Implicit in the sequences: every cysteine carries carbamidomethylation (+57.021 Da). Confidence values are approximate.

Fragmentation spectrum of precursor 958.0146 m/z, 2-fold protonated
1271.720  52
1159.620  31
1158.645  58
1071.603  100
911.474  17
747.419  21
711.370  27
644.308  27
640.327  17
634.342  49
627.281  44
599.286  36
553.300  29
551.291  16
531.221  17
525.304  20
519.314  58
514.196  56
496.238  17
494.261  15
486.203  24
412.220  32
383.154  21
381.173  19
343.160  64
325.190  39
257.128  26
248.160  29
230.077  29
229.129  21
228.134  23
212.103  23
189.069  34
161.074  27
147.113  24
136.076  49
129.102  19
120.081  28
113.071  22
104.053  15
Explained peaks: [(104.05, "imm. M"), (129.10, "y1-H2O"), (147.11, "y1"), (161.07, "a2"), (189.07, "b2"), (212.10, "internal PN"), (228.13, "internal NL"), (230.08, "internal DN"), (248.16, "y2"), (325.19, "internal PNL"), (343.16, "internal IDN"), (412.22, "internal LSPN"), (514.20, "b5-NH3"), (519.31, "y5"), (531.22, "b5"), (553.30, "internal PNLID"), (627.28, "b6-NH3"), (634.34, "y6"), (640.33, "internal PNLIDS"), (644.31, "b6"), (747.42, "y7"), (1071.60, "y10"), (1158.65, "y11"), (1271.72, "y12")]
Possible identities:
1. GMIDNLLSPNLIDSALTK, probability 0.99
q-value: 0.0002
Species: Rattus norvegicus
Residues whose order the peaks leave open: G1-M2, I3-N5, P9-L11, S14-L16

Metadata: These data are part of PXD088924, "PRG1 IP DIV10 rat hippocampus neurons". In terms of species, the sample is from Rattus norvegicus. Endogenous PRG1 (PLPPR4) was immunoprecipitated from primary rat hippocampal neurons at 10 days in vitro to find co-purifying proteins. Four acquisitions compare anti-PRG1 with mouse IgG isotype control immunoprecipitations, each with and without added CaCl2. Sample conditions: material: primary hippocampal neurons, immunoprecipitate; time: 10 days in vitro. The digestion used trypsin. For these measurements the instrument was Q Exactive HF-X. Note that fragments of known charge are reported as if singly charged.